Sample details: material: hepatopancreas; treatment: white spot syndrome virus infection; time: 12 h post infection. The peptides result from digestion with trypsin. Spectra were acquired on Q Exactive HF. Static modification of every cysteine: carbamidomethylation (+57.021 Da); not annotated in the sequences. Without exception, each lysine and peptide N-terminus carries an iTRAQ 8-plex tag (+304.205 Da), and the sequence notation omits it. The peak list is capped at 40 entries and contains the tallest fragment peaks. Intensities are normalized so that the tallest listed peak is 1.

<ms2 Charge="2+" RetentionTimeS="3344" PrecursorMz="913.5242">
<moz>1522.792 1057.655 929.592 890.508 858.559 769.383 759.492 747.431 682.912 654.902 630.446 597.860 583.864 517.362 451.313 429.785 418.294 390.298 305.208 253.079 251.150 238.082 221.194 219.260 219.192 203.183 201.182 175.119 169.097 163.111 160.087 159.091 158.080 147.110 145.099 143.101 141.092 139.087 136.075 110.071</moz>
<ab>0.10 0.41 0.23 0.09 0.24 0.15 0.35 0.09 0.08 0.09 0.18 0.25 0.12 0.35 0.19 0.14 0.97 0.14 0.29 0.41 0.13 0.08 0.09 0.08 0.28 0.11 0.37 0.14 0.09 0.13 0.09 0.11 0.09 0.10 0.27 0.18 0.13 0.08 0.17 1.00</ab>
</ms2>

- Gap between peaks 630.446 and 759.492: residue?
  Gap of 129.046 observed, consistent with residue mass 129.043 for glutamate (E).

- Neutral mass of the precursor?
  1825.034 Da, where the mass equals 2 times (m/z − 1.00728).

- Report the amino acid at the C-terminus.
  Valine, symbol V.

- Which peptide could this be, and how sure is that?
  LVLEVAQHLGENTV
ID confidence: almost certain, 99%

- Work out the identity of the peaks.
  110.071 -> imm. H | 251.150 -> int HL | 390.298 -> a1 | 418.294 -> b1 | 517.362 -> b2 | 597.860 -> b8^2 | 630.446 -> b3 | 682.912 -> b10^2 | 747.431 -> b11^2 | 759.492 -> b4 | 769.383 -> y7 | 858.559 -> b5 | 929.592 -> b6 | 1057.655 -> b7

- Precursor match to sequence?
  By calculation the m/z is 913.5199, which means an error of +4.7 ppm.

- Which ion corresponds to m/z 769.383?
  m/z 769.383 is y7: the last 7 residues (HLGENTV), charge 1+.

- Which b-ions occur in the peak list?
  b1, b2, b3, b4, b5, b6, b7, b8, b10 and b11.